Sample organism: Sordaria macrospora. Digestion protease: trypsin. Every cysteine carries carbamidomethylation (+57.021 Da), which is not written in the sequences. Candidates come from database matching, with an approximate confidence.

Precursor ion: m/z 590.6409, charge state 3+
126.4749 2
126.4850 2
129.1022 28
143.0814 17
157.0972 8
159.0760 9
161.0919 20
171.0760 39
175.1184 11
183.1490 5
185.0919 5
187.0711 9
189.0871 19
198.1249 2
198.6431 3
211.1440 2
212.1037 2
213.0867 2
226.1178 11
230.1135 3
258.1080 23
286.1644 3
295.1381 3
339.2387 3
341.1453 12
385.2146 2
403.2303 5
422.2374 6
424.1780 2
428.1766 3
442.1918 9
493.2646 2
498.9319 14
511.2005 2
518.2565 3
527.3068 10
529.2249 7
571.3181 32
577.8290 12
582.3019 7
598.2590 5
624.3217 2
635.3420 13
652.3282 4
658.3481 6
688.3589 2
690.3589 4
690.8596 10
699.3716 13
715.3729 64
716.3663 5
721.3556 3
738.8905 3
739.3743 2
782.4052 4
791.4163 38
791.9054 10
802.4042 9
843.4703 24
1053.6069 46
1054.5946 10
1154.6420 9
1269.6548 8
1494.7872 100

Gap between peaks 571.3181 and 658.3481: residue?
Subtraction gives 87.0300, which matches the residue mass of serine (S) (87.0320).

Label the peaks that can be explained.
1494.7872 -> y_14 | 715.3729 -> y_7 | 1053.6069 -> y_10 | 171.0760 -> b_2-H2O | 791.4163 -> y_15++ | 571.3181 -> y_5 | 843.4703 -> y_8 | 258.1080 -> b_3-H2O | 161.0919 -> a_2 | 189.0871 -> b_2 | 498.9319 -> y_14+++ | 699.3716 -> y_13++ | 635.3420 -> y_12++ | 341.1453 -> int. PQD | 577.8290 -> y_11++ | 175.1184 -> y_1 | 226.1178 -> int. PQ | 527.3068 -> y_10++ | 690.8596 -> y_13-NH3++ | 442.1918 -> int. PQDT | 1154.6420 -> y_11 | 157.0972 -> int. SP-CO | 658.3481 -> y_6 | 422.2374 -> y_8++ | 403.2303 -> y_3 | 183.1490 -> int. PI-CO | 185.0919 -> int. SP | 782.4052 -> y_15-H2O++ | 690.3589 -> y_13-H2O++ | 652.3282 -> int. PQDTPI | 738.8905 -> y_14-H2O++ | 428.1766 -> int. SPQD | 339.2387 -> int. PIK | 286.1644 -> y_5++ | 211.1440 -> int. PI | 198.1249 -> int. PQ-CO | 385.2146 -> y_3-H2O

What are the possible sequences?
#1 STSPQDTPIKGSPAVER [99%]